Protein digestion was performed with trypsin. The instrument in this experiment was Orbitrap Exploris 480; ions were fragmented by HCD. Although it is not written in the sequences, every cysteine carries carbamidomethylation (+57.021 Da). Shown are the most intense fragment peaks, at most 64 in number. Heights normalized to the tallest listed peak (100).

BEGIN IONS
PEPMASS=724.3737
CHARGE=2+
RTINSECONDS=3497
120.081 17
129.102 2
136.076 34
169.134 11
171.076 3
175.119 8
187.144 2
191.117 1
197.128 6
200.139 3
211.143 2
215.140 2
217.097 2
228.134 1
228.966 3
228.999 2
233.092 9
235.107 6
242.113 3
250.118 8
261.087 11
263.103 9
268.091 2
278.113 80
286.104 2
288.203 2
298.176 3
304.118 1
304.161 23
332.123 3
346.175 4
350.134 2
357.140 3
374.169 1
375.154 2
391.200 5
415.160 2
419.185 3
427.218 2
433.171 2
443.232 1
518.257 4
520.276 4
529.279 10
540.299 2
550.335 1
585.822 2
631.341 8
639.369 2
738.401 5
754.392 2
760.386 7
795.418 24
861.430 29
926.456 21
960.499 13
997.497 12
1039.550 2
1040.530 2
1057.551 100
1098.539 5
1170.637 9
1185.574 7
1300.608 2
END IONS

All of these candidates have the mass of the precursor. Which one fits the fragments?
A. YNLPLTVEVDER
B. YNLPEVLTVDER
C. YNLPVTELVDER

Answer: C

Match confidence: almost certain, 99%
Marked peaks: y1 175.12, y2 304.16, y3 419.19, y4 518.26, y5 631.34, y6 760.39, y7 861.43, y8 960.50, y9 1057.55, y9^2 529.28, y10 1170.64, y10^2 585.82, b2 278.11, b3 391.20, y9-H2O 1039.55, y9-NH3 1040.53, y9-H2O^2 520.28, b2-NH3 261.09, b3-NH3 374.17, a2 250.12, int. PV-CO 169.13, int. PV 197.13, int. NL-CO 200.14, int. LP 211.14, int. NL 228.13, int. PVT 298.18, int. PVTE 427.22, int. PVTEL 540.30, int. PVTELV 639.37, Imm-Y 136.08